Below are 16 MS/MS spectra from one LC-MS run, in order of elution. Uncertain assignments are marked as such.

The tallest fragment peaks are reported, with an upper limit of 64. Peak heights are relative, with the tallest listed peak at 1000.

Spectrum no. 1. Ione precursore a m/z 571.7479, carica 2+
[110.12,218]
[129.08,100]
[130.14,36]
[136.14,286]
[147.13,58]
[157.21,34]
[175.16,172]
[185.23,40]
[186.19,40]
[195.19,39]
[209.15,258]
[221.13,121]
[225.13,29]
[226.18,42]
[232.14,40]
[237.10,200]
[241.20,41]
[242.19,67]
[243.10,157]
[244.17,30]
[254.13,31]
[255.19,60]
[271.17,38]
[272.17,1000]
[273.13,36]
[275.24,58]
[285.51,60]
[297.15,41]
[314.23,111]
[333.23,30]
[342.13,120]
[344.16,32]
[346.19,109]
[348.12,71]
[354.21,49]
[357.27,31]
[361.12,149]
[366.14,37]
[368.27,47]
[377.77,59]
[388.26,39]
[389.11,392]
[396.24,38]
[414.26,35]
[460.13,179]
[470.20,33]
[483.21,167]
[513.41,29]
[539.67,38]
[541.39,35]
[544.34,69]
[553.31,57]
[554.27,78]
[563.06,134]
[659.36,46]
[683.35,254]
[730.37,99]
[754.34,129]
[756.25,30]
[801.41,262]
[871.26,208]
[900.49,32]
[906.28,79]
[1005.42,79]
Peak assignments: 175.16 y_1 +R | 272.17 y_2 +P | 361.12 y_5^2 +W[Dioxidation]DD | 389.11 y_6^2 +G | 906.28 y_7 +E | 1005.42 y_8 +V | 237.10 b_2 +HV | 366.14 b_3 +E | 756.25 b_6 +GW[Dioxidation]D | 871.26 b_7 +D | 254.13 y_2-H2O | 255.19 y_2-NH3 | 348.12 b_3-H2O | 209.15 a_2 | 563.06 precursor-H2O^2
First choice: HVEGW[Dioxidation]DDPR
Probability: 0.85
Share of listed intensity explained: 43%
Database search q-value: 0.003
Residues whose order the peaks leave open: W5-D6

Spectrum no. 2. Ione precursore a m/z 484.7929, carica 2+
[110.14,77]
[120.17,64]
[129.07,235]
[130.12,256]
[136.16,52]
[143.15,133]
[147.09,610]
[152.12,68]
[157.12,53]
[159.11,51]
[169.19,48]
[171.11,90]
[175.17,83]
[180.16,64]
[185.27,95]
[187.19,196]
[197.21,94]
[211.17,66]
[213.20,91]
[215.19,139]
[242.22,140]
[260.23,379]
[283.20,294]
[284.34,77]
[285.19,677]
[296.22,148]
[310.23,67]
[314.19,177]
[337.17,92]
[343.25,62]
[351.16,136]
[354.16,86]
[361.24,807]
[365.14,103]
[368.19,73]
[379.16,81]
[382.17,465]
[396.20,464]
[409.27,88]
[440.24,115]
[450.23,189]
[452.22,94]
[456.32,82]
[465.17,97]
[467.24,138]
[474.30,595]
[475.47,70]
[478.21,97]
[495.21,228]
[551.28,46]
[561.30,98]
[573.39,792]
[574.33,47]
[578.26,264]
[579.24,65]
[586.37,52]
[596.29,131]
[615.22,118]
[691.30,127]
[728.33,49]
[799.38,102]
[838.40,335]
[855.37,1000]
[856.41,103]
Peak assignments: 147.09 y_1 +K | 260.23 y_2 +I | 361.24 y_3 +T | 474.30 y_4 +I | 573.39 y_5 +V | 855.37 y_8 +NGQ[Ammonia-loss] | 285.19 b_3 +ING | 396.20 b_4 +Q[Ammonia-loss] | 495.21 b_5 +V | 129.07 y_1-H2O | 130.12 y_1-NH3 | 242.22 y_2-H2O | 343.25 y_3-H2O | 456.32 y_4-H2O | 211.17 b_2-NH3 | 379.16 b_4-NH3 | 478.21 b_5-NH3 | 691.30 b_7-H2O | 368.19 a_4 | 467.24 a_5 | 475.47 y_4 iso1 | 574.33 y_5 iso1 | 856.41 y_8 iso1
First choice: INGQ[Ammonia-loss]VITIK
Probability: 0.70

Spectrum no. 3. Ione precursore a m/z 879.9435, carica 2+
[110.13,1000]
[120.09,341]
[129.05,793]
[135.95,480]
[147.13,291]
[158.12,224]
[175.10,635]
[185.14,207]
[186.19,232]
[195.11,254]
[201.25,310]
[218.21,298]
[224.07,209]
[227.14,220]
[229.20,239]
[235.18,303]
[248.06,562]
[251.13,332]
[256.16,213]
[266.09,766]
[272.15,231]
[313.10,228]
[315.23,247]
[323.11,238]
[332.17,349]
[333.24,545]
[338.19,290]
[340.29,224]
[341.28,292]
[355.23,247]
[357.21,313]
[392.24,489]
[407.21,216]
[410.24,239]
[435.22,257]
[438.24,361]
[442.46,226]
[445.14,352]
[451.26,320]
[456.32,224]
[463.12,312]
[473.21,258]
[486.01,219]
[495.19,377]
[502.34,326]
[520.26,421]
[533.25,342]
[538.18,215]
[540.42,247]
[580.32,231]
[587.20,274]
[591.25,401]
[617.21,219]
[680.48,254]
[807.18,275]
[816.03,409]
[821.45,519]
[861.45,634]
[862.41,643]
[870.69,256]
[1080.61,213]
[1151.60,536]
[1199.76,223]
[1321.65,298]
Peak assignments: 175.10 y_1 +R | 338.19 y_2 +Y | 451.26 y_3 +I | 580.32 y_4 +E | 821.45 y_6 +IK | 1080.61 y_9 +GSD | 1151.60 y_10 +A | 1321.65 y_12 +GI | 816.03 y_15^2 +HGN[Deamidated] | 129.05 b_2 +AG | 266.09 b_3 +H | 323.11 b_4 +G | 438.24 b_5 +N[Deamidated] | 495.19 b_6 +G | 340.29 b_8^2 +IA | 158.12 y_1-NH3 | 248.06 b_3-H2O | 591.25 b_7-NH3 | 410.24 a_5 | 110.13 Imm-H | 135.95 Imm-Y
First choice: AGHGN[Deamidated]GIAGSDIKEIYR
Probability: 0.98
Share of listed intensity explained: 42%
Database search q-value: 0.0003
Source protein: Putative helicase (SPN3US_0073, G5DEG6)
Residues whose order the peaks leave open: A1-G2, G9-D11, I12-K13

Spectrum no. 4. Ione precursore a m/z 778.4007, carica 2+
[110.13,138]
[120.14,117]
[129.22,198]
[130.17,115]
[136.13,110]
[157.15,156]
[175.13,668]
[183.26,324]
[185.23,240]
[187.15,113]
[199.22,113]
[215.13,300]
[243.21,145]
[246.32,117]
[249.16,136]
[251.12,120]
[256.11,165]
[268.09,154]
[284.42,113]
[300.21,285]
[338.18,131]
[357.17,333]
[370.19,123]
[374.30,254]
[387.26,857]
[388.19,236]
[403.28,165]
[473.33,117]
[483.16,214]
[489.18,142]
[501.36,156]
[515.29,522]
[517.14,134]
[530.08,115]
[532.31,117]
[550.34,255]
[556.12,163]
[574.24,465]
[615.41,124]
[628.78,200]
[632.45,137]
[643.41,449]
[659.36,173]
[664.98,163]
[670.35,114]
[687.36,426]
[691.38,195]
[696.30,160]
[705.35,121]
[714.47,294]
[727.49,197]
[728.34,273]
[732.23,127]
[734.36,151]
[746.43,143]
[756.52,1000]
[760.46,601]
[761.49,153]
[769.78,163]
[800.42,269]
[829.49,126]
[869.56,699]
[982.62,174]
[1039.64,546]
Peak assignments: 175.13 y_1 +R | 387.26 y_3 +PD | 515.29 y_4 +K | 643.41 y_5 +Q | 756.52 y_6 +L | 869.56 y_7 +L | 982.62 y_8 +L | 1039.64 y_9 +G | 185.23 b_2 +[Delta:H(2)C(2)]-TG | 300.21 b_3 +D | 357.17 b_4 +G | 517.14 b_5 +C[Carbamidomethyl] | 574.24 b_6 +G | 687.36 b_7 +L | 800.42 b_8 +L | 370.19 y_3-NH3 | 489.18 a_5 | 659.36 a_7 | 157.15 a_2 or y_1-H2O | 388.19 y_3 iso1
First choice: [Delta:H(2)C(2)]-TGDGC[Carbamidomethyl]GLLLQKPDR
Probability: 0.85
Share of listed intensity explained: 51%
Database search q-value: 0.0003
Residues whose order the peaks leave open: T1-G2, P12-D13

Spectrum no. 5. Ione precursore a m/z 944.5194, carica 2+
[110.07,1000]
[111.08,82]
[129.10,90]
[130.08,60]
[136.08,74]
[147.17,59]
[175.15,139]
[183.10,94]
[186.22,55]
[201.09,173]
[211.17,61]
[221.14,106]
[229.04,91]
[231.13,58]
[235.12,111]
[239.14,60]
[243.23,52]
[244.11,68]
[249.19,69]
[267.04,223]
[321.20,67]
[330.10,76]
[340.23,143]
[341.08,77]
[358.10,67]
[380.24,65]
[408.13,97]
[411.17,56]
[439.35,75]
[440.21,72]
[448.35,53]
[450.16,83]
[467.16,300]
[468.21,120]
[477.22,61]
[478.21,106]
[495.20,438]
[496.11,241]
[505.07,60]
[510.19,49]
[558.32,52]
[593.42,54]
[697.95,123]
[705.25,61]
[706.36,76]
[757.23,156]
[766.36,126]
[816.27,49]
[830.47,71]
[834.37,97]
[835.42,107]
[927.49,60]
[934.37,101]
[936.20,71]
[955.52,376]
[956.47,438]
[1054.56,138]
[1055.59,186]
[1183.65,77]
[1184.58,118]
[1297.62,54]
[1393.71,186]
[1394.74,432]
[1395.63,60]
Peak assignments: 175.15 y_1 +R | 955.52 y_9 | 478.21 y_9^2 | 1054.56 y_10 +V | 1183.65 y_11 +E | 1393.71 y_13 +PI | 766.36 y_14^2 +H | 830.47 y_15^2 +E | 229.04 b_2 +DL | 358.10 b_3 +E | 495.20 b_4 +H | 705.25 b_6 +PI | 834.37 b_7 +E | 211.17 b_2-H2O | 340.23 b_3-H2O | 477.22 b_4-H2O | 816.27 b_7-H2O | 201.09 a_2 | 330.10 a_3 | 467.16 a_4 or b_8^2 | 110.07 Imm-H
First choice: DLEHPIEVPVGK[Carbamidomethyl]ATLGR
Probability: 0.65

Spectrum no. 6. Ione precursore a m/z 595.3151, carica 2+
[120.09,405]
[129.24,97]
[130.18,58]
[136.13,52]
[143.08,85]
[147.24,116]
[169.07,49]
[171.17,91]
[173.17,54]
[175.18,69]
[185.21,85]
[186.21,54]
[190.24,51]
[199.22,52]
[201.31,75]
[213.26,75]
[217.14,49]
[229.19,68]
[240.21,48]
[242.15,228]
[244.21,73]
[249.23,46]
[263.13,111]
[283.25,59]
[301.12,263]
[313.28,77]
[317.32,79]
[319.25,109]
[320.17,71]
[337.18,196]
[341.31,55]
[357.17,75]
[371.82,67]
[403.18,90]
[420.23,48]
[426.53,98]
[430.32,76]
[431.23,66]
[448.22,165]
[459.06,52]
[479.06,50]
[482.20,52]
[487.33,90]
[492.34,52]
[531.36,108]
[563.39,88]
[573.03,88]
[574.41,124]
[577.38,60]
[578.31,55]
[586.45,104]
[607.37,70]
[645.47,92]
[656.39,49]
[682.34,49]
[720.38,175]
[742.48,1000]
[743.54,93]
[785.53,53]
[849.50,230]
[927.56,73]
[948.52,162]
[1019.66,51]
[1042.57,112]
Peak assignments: 147.24 y_1 +K | 317.32 y_3 +GI | 430.32 y_4 +L | 487.33 y_5 +G | 574.41 y_6 +S | 645.47 y_7 +A | 742.48 y_8 +P | 371.82 y_8^2 | 927.56 y_10 +GQ | 1042.57 y_11 +N[Deamidated] | 263.13 b_2 +FN[Deamidated] | 320.17 b_3 +G | 448.22 b_4 +Q | 242.15 y_2-H2O | 420.23 a_4 | 586.45 precursor-H2O^2 | 743.54 y_8 iso1
First choice: FN[Deamidated]GQPASGLGIK
Probability: 0.99
Share of listed intensity explained: 39%
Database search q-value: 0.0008
Residues whose order the peaks leave open: G10-I11

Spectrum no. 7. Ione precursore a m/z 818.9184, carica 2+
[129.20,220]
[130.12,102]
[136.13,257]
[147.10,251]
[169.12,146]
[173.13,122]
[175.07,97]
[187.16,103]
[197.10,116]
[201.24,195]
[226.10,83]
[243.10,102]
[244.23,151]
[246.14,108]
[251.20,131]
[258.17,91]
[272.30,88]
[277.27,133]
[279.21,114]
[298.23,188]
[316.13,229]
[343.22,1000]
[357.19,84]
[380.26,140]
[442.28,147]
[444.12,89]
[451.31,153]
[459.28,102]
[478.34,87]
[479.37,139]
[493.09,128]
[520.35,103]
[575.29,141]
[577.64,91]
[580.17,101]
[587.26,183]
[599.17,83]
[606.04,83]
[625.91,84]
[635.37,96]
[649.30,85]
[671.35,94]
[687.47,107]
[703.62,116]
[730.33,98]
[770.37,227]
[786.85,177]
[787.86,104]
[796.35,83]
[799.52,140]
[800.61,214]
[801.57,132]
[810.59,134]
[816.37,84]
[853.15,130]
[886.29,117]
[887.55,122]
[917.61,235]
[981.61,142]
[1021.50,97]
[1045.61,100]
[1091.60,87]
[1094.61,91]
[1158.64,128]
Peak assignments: 147.10 y_1 +K | 246.14 y_2 +V | 343.22 y_3 +P | 442.28 y_4 +V | 770.37 y_7 +GQE[Methyl] | 917.61 y_8 +M[Oxidation] | 459.28 y_8^2 | 1045.61 y_9 +Q | 1158.64 y_10 +L | 201.24 b_2 +VT | 316.13 b_3 +D | 173.13 a_2 | 136.13 Imm-Y
First choice: VTDYLQM[Oxidation]GQE[Methyl]VPVK
Probability: 0.85
Share of listed intensity explained: 34%
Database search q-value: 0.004
Residues whose order the peaks leave open: V1-T2, G8-E10

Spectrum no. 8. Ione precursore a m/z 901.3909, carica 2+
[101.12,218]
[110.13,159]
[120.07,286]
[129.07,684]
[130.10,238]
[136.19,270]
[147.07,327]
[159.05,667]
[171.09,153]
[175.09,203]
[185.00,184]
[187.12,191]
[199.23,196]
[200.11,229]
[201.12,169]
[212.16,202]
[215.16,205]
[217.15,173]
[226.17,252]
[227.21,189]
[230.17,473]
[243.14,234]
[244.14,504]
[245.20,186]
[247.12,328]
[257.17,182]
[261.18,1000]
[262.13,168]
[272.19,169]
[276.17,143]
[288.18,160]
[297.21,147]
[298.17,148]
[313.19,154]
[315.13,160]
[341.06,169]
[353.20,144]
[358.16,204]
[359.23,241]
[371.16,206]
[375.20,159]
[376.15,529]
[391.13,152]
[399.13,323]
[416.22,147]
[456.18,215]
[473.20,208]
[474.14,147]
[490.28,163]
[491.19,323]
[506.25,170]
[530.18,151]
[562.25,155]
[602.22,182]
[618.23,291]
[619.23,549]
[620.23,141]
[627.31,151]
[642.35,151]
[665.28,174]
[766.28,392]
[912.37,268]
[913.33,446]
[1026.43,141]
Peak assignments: 147.07 y_1 +K | 261.18 y_2 +N | 376.15 y_3 +N[Deamidated] | 491.19 y_4 +D | 562.25 y_5 +A | 619.23 y_6 +G | 766.28 y_7 +F | 913.33 y_8 +F | 1026.43 y_9 +I | 665.28 y_12^2 +GDM | 159.05 b_2 +TG | 230.17 b_3 +A | 358.16 b_4 +Q | 473.20 b_5 +D | 530.18 b_6 +G | 129.07 y_1-H2O | 243.14 y_2-H2O | 244.14 y_2-NH3 | 602.22 y_6-NH3 | 212.16 b_3-H2O | 341.06 b_4-NH3 | 456.18 b_5-NH3 | 120.07 Imm-F | 620.23 y_6 iso1
First choice: TGAQDGDMIFFGADN[Deamidated]NK
Probability: 0.80
Competing matches: TGAQDGDMIFFGADNN[Deamidated]K, 0.20

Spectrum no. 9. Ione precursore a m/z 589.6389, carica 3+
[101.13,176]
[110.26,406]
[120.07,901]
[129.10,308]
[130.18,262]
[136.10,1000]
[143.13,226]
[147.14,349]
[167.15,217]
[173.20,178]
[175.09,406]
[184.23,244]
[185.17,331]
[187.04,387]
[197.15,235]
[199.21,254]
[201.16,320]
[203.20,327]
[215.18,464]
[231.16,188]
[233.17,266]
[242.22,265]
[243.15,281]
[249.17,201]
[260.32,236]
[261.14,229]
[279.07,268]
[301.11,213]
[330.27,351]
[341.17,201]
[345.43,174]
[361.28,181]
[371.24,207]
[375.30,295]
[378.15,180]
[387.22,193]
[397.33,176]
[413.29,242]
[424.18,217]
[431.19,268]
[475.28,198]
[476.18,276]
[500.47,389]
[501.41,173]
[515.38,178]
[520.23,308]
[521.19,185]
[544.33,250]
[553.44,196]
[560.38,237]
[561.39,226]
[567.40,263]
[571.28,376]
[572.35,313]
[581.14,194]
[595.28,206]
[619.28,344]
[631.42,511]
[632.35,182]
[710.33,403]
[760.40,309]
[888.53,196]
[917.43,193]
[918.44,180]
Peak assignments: 147.14 y_1 +K | 260.32 y_2 +L | 560.38 y_4 +HY | 760.40 y_6 +SI | 888.53 y_7 +Q | 129.10 y_1-H2O | 520.23 b_4-H2O | 619.28 b_5-H2O | 101.13 a_1 | 242.22 y_2-H2O or b_2-H2O | 243.15 y_2-NH3 or b_2-NH3 | 110.26 Imm-H | 136.10 Imm-Y
First choice: QMYDVLQQSIHYLK as its M+1 isotope
Probability: 0.50

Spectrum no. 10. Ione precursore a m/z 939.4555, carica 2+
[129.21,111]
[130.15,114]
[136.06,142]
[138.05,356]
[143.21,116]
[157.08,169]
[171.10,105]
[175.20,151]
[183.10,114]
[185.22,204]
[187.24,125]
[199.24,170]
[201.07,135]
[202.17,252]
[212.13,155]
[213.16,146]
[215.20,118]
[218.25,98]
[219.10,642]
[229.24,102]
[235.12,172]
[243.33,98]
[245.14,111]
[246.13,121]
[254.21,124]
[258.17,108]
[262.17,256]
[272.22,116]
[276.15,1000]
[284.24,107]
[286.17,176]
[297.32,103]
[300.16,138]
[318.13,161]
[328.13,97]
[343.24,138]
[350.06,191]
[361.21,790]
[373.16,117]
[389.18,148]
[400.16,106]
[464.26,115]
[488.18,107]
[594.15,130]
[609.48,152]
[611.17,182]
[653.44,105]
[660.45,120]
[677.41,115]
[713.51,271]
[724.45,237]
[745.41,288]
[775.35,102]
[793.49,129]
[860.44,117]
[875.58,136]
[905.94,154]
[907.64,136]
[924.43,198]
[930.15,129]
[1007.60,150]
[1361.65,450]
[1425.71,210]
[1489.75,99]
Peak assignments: 175.20 y_1 +R | 246.13 y_2 +A | 653.44 y_11^2 | 1489.75 y_13 +PS | 745.41 y_13^2 | 219.10 b_2 +AM[Oxidation] | 276.15 b_3 +G | 389.18 b_4 +I | 660.45 b_7 +PSS | 157.08 y_1-H2O | 229.24 y_2-NH3 | 201.07 b_2-H2O | 258.17 b_3-H2O | 361.21 a_4
First choice: AM[Oxidation]GIPSSM[Dioxidation]FTVIFAMAR
Probability: 0.30

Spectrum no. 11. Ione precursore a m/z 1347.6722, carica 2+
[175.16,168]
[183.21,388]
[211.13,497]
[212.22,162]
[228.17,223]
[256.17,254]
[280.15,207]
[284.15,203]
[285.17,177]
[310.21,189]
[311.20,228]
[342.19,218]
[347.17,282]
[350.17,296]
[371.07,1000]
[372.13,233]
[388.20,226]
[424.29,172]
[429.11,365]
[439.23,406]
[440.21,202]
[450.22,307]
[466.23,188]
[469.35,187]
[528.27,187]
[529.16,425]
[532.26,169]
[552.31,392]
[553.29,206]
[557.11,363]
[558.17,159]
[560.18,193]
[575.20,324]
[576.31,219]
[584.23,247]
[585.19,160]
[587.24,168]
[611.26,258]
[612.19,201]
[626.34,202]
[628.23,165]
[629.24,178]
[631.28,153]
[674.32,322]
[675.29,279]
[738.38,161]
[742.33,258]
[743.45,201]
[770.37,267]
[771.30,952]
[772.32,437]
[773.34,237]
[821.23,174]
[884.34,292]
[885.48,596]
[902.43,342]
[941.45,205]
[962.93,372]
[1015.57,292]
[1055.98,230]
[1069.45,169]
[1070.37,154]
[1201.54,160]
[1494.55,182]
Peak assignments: 175.16 y_1 +R | 450.22 y_4 +GFA | 587.24 y_5 +H | 674.32 y_6 +S | 771.30 y_7 +P | 884.34 y_8 +L | 941.45 y_9 +G | 1069.45 y_10 +Q | 962.93 y_18^2 | 1055.98 y_19^2 +W | 311.20 b_4 | 424.29 b_5 +I | 584.23 b_6 +C[Carbamidomethyl] | 770.37 b_7 +W | 228.17 y_2-H2O | 742.33 a_7 | 772.32 y_7 iso1
First choice: GGVPIC[Carbamidomethyl]WPWFGPAAQQGLPSHGFAR as its M+1 isotope
Probability: 0.75
Competing matches: GGVPIC[Carbamidomethyl]WPWFGPAAQ[Deamidated]QGLPSHGFAR, 0.15; GGVPIC[Carbamidomethyl]WPWFGPAAQQ[Deamidated]GLPSHGFAR, 0.05

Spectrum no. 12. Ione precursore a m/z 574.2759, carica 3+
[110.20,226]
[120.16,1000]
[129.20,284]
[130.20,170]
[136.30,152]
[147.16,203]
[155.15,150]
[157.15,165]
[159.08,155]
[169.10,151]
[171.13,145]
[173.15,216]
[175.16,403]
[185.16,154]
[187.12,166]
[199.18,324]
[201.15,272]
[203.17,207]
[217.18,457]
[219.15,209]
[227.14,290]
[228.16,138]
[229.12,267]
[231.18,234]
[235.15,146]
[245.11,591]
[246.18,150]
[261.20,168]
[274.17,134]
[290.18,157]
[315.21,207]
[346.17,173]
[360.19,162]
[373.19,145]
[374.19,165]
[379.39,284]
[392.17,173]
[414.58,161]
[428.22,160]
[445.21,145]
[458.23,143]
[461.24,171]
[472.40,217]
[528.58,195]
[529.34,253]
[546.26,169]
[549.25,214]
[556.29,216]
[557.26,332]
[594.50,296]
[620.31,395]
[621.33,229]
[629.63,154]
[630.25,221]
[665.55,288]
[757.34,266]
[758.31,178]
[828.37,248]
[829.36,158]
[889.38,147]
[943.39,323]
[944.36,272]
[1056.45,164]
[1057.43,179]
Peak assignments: 175.16 y_1 +R | 549.25 y_4 +NFL | 620.31 y_5 +A | 757.34 y_6 +H | 379.39 y_6^2 | 828.37 y_7 +A | 943.39 y_8 +D | 472.40 y_8^2 | 1056.45 y_9 +L | 594.50 y_10^2 +M | 630.25 y_11^2 +A | 665.55 y_12^2 +A | 245.11 b_2 +[Acetyl]-SD | 392.17 b_3 +F | 157.15 y_1-H2O | 374.19 b_3-H2O | 445.21 b_4-H2O | 217.18 a_2 | 110.20 Imm-H | 120.16 Imm-F | 829.36 y_7 iso1
First choice: [Acetyl]-SDFAAMLDAHANFLR
Probability: 0.85
Share of listed intensity explained: 44%
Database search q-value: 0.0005
Residues whose order the peaks leave open: S1-D2, N12-L14

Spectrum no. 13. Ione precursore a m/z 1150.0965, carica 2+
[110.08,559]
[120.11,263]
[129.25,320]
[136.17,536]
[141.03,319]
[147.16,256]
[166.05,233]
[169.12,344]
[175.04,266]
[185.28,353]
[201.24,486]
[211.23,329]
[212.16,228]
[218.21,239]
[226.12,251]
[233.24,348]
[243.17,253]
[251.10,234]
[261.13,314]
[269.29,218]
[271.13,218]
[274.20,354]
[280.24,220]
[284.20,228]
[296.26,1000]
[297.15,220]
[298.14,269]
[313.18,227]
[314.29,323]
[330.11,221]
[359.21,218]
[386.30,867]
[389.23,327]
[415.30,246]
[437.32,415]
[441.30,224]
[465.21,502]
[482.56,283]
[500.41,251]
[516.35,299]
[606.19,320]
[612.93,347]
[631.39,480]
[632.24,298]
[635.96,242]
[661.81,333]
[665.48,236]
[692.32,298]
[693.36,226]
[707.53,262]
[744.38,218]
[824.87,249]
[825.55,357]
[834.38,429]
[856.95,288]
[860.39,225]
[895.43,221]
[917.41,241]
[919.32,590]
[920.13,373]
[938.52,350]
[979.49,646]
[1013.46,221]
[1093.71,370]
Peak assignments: 147.16 y_1 +K | 218.21 y_2 +A | 386.30 y_4 +PA | 500.41 y_5 +N | 1093.71 y_10 | 201.24 b_2 +LS | 314.29 b_3 +L | 129.25 y_1-H2O | 296.26 b_3-H2O | 110.08 Imm-H | 120.11 Imm-F | 136.17 Imm-Y
First choice: LSLFPYGNEAIHVDELNPAAK as its M+1 isotope
Probability: 0.99
Share of listed intensity explained: 26%
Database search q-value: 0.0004
Residues whose order the peaks leave open: L1-S2, F4-I11, H12-L16, P18-A19

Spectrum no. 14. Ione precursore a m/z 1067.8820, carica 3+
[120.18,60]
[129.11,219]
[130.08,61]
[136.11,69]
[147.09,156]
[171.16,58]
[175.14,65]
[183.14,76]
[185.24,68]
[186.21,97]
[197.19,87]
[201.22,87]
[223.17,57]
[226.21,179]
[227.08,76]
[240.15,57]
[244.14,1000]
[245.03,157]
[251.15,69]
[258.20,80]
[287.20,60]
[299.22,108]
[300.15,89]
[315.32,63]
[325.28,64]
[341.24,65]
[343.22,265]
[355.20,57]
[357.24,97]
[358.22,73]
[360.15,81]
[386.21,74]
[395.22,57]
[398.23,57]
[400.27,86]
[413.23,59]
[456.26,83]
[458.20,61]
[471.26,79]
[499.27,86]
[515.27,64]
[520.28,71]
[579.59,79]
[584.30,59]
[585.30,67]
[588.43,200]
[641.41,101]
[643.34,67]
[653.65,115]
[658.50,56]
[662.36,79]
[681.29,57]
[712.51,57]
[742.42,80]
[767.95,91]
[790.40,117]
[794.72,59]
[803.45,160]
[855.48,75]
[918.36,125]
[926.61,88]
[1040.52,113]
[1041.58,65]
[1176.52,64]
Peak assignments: 147.09 y_1 +K | 244.14 y_2 +P | 343.22 y_3 +V | 456.26 y_4 +I | 584.30 y_5 +Q | 641.41 y_6 +G | 742.42 y_7 +T | 855.48 y_8 +L | 926.61 y_9 +A | 1040.52 y_10 +N | 251.15 b_2 +HI | 520.28 b_5 +GPD | 662.36 b_7 +AA | 790.40 b_8 +Q | 918.36 b_9 +Q | 588.43 b_11^2 +QE | 653.65 b_12^2 +M | 767.95 b_14^2 +LN[Deamidated] | 803.45 b_15^2 +A | 129.11 y_1-H2O | 226.21 y_2-H2O | 325.28 y_3-H2O | 223.17 a_2 | 1041.58 y_10 iso1
First choice: HIGPDAAQQQEMLN[Deamidated]AVGAESLNALTGQIVPK
Probability: 0.50
Competing matches: HIGPDAAQQQ[Deamidated]EMLNAVGAESLNALTGQIVPK, 0.40

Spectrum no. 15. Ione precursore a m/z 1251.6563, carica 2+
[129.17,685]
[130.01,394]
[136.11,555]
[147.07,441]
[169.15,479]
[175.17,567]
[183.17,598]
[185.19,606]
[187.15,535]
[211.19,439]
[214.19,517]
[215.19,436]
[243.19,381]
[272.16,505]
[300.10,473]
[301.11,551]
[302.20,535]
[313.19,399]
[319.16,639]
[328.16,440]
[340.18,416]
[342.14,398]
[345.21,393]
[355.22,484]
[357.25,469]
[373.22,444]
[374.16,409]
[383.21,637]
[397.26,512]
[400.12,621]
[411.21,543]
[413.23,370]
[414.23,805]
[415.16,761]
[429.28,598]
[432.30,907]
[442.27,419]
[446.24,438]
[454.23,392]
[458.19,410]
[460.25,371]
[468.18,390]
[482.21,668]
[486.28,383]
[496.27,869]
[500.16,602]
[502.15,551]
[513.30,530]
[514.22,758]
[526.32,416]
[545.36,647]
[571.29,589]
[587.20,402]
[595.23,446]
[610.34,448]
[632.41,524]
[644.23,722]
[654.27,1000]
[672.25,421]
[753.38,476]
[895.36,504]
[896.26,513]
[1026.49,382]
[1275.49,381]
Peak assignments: 147.07 y_1 +K | 319.16 y_3 +TA | 432.30 y_4 +I | 545.36 y_5 +I | 632.41 y_6 +S | 1275.49 y_12 | 214.19 b_2 +VN | 400.12 b_4 +GE | 513.30 b_5 +L | 129.17 y_1-H2O | 496.27 b_5-NH3 | 243.19 a_3
First choice: VNGELVDASDLIENDATLSIITAK as its M+1 isotope
Probability: 0.90
Share of listed intensity explained: 21%
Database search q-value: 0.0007
Residues whose order the peaks leave open: V1-N2, G3-E4, V6-I12, E13-L18, T22-A23

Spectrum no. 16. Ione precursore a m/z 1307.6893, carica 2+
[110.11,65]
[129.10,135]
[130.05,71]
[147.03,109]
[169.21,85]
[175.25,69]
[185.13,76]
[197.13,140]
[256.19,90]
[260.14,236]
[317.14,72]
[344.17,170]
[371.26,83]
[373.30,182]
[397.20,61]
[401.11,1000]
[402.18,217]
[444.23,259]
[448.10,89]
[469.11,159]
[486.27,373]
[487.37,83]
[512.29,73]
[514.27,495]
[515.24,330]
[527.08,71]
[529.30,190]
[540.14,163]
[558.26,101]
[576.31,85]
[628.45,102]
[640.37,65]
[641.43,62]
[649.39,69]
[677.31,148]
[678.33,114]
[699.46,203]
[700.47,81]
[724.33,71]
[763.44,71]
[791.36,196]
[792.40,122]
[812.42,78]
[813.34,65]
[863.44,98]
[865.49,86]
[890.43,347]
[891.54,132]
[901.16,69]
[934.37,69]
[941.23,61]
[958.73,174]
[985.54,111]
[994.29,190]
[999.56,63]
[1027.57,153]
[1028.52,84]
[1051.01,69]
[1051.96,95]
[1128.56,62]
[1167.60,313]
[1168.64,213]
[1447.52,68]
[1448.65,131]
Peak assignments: 147.03 y_1 +K | 260.14 y_2 +L | 373.30 y_3 +L | 444.23 y_4 +A | 628.45 y_6 +LA | 699.46 y_7 +A | 999.56 y_10 +NAD | 1167.60 y_12 +PA | 863.44 y_17^2 | 1051.01 y_20^2 +YNV | 197.13 b_2 +[Delta:H(2)C(2)]-LG | 344.17 b_3 +F | 401.11 b_4 +G | 514.27 b_5 +I | 677.31 b_6 +Y | 791.36 b_7 +N | 890.43 b_8 +V | 1027.57 b_9 +H | 1128.56 b_10 +T | 1447.52 b_13 +GFD | 724.33 b_13^2 | 865.49 b_16^2 +PAN | 129.10 y_1-H2O | 169.21 a_2 | 486.27 a_5 | 649.39 a_6 | 763.44 a_7 | 110.11 Imm-H | 402.18 b_4 iso1 | 700.47 y_7 iso1 | 792.40 b_7 iso1 | 891.54 b_8 iso1 | 1028.52 b_9 iso1 | 1168.64 y_12 iso1
First choice: [Delta:H(2)C(2)]-LGFGIYNVHTGFDPANADALAALLK
Probability: 0.90
Share of listed intensity explained: 66%
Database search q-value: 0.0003
Residues whose order the peaks leave open: L1-G2, G11-D13, P14-A15, A17-D18, L20-A21

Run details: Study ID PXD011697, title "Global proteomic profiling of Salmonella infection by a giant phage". Sample: Salmonella phage SPN3US. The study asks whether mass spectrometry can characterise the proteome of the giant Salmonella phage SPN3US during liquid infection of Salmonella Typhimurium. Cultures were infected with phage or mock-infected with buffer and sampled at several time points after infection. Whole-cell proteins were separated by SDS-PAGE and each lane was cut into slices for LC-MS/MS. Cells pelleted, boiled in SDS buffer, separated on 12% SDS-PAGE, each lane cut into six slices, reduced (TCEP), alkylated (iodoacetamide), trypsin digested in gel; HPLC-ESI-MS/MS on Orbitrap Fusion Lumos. Conditions of this sample: material: cells; medium: M9CA medium with glucose. Protease for the digest: trypsin. The data come from Orbitrap Fusion Lumos. Low-resolution MS/MS; allow 0.5 m/z on fragment masses.